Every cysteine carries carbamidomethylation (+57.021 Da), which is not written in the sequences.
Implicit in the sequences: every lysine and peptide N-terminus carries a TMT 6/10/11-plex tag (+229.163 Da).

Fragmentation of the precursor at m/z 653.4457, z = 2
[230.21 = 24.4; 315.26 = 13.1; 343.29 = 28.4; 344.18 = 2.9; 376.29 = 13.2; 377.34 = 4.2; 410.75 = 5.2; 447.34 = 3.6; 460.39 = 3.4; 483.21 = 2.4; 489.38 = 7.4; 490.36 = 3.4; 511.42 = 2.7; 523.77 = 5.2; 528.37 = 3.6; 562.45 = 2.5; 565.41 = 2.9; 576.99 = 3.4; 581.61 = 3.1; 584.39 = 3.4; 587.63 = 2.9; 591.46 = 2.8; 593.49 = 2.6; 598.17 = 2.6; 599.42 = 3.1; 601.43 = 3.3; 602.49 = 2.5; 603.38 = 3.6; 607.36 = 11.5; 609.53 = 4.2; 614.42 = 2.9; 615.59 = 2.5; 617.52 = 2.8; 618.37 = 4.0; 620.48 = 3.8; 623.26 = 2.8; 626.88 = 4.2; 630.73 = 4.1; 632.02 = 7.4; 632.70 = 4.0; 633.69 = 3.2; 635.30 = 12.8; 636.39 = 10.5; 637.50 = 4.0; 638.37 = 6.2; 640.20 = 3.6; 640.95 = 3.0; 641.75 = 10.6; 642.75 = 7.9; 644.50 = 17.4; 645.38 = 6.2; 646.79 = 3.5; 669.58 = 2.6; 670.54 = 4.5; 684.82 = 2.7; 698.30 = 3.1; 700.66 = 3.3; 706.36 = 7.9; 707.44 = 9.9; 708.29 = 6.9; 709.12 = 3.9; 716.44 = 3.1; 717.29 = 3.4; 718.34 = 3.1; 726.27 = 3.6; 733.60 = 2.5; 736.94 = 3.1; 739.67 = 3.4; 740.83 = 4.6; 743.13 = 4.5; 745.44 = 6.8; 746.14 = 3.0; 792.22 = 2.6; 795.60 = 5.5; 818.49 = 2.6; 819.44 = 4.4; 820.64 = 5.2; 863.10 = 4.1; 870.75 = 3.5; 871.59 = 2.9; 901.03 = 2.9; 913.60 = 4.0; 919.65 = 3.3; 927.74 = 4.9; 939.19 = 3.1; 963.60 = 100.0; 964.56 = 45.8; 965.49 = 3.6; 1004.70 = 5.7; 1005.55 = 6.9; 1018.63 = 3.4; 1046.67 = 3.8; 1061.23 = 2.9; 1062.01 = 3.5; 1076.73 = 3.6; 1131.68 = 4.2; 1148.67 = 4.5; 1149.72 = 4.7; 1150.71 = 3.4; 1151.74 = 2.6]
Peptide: LPAPVLVVLR
Conf.: 99%
Modifications: only the fixed ones | Chemical formula: C60[13C]4H113N14[15N]O13 | Calculated mass: 1304.8747 Da | Error: +1.7 ppm | Share of listed intensity explained: 37% | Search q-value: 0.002 | Precursor neutral mass: 1304.877 Da | Residues whose order the peaks leave open: P2-A3, P4-V5, L9-R10
Fragment annotation: y5+ (599.42) | y7+ (795.60) | y9+ (963.60) | b1+ (343.29) | b3+ (511.42) | b5+ (707.44) | b6+ (820.64) | b7+ (919.65) | b8+ (1018.63) | a1+ (315.26) | precursor-H2O++ (644.50) | y9+ isotope (964.56)

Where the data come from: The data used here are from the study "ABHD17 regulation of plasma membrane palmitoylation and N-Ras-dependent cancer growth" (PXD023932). Biological source: Homo sapiens. The sample: strain: OCI-AML3; material: cells. Protease for the digest: trypsin. How were the ions fragmented? By CID. Fragments were measured at unit resolution, so match them within 0.5 m/z.